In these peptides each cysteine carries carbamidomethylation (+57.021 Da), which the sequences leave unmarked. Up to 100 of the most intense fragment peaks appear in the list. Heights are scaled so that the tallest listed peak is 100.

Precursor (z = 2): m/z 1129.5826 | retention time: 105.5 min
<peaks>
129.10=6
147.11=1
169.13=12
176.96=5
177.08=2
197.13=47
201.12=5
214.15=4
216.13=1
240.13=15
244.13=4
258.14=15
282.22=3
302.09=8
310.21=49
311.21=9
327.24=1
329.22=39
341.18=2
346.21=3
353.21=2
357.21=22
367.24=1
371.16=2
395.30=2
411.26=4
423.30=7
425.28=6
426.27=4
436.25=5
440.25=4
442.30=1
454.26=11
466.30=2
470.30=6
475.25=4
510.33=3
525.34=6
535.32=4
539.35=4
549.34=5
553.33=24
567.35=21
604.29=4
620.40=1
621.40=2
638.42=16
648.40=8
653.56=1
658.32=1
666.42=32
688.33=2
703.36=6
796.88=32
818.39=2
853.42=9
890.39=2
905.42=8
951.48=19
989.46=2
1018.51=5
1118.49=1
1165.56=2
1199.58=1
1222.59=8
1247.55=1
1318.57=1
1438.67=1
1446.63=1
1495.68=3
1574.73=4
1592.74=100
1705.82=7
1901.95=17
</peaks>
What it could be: {"LSGVPVIPGSEGFISDVEEAQK": "99%"}
Chemical formula: C100H160N24O35 | Calculated mass: 2257.1478 Da | Explained intensity: 83% | Bond coverage: 18 of 21 | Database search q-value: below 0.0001 | Organism: Liquorilactobacillus hordei
Identified fragments: 129.10 y1-H2O; 147.11 y1; 169.13 VP-CO internal; 197.13 VP internal; 201.12 b2; 240.13 b3-H2O; 244.13 SGV internal; 258.14 b3; 310.21 PVI internal; 329.22 a4; 341.18 SGVP internal; 346.21 y3; 357.21 b4; 367.24 VIPG internal; 371.16 PGSE internal; 426.27 a5; 436.25 b5-H2O; 454.26 b5; 475.25 y4; 525.34 a6; 535.32 b6-H2O; 553.33 b6; 604.29 y5; 638.42 a7; 648.40 b7-H2O; 666.42 b7; 703.36 y6; 796.88 y15++; 818.39 y7; 853.42 y16++; 905.42 y8; 951.48 y18++; 1018.51 y9; 1165.56 y10; 1222.59 y11; 1438.67 y13; 1495.68 y14; 1574.73 y15-H2O; 1592.74 y15; 1705.82 y16; 1901.95 y18

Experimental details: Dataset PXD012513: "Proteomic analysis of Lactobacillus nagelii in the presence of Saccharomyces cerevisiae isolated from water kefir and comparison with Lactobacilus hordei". Recorded for this sample: organism: Liquorilactobacillus hordei; strain: TMW 1.1822; material: whole culture cells; treatment: none (single culture); time: 10 hour; medium: water kefir medium. Enzymatic digestion was performed using trypsin. Precursors were fragmented using HCD; instrument: Q Exactive HF.